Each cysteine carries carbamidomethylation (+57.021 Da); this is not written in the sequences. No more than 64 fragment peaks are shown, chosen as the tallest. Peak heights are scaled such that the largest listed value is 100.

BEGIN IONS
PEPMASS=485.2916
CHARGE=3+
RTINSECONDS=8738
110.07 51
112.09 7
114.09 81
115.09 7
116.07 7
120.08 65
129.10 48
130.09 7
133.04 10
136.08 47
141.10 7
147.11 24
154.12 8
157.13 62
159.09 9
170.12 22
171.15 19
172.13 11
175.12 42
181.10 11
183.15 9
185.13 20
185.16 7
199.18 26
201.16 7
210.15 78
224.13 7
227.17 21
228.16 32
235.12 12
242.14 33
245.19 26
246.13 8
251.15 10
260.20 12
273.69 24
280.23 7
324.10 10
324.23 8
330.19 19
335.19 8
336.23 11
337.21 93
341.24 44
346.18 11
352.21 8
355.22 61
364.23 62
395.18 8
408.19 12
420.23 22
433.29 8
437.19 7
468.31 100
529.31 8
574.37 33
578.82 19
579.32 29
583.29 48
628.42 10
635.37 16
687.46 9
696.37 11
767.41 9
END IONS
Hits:
* IIHPLIALYCLK: confident, 99%
PTMs: only the fixed ones; Formula: C70H116N16O15S; Intensity explained: 29%; Cleavages seen: 9 of 11; From protein: Sterile alpha motif domain-containing protein 9-like (SAMD9L, Q8IVG5); Taxon: Homo sapiens; Observed mass: 1452.853 Da; Order taken from the database: P4-L5
Ions assigned: 110.07 -> imm(H); 129.10 -> y1-18; 130.09 -> y1-17; 133.04 -> imm(C(cam)); 136.08 -> imm(Y); 147.11 -> y1; 199.18 -> a2; 227.17 -> b2; 260.20 -> y2; 324.23 -> int(PLI); 364.23 -> b3; 420.23 -> y3; 437.19 -> int(LYC); 574.37 -> b5; 583.29 -> y4; 687.46 -> b6; 696.37 -> y5; 767.41 -> y6

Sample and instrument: Sample organism: Homo sapiens. Conditions of this sample: material: peripheral blood mononuclear cells; treatment: inflammatory stimulation; extract: nuclear proteins; method: Q Exactive LC-MS/MS. The protein sample was treated with trypsin for digestion. Fragmentation mode: HCD.